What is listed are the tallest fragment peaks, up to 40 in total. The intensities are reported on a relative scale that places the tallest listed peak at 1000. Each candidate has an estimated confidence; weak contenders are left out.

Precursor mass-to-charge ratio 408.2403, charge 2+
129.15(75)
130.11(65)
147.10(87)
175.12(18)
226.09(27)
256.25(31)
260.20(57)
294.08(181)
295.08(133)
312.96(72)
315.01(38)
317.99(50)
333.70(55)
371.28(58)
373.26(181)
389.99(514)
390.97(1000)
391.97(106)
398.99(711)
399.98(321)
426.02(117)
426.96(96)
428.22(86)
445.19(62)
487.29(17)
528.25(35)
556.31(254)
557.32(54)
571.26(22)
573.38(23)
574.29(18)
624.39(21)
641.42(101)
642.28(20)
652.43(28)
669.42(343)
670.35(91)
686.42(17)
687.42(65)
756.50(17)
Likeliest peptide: KNQGQIK (0.99)
PTMs: none; Precursor mass error: -0.1 ppm; Explained intensity: 38%; Bonds covered: 6 of 6; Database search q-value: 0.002; Protein: Uncharacterized protein YFR016C (YFR016C, P43597); Location: 82-88; Measured neutral mass: 814.466 Da
Ion assignments:
147.10 → y1
260.20 → y2
445.19 → y4
573.38 → y5
687.42 → y6
428.22 → b4
556.31 → b5
669.42 → b6
129.15 → y1-H2O
226.09 → b2-NH3
652.43 → b6-NH3
528.25 → a5
641.42 → a6
398.99 → parent-H2O 2+
557.32 → b5 M+1

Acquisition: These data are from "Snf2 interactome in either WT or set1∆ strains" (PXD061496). The origin of the sample is Saccharomyces cerevisiae. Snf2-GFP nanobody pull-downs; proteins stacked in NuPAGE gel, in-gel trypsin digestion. Digestion protease: trypsin. These spectra were measured on Orbitrap Fusion. Fragment masses are of low resolution, good to about 0.5 m/z.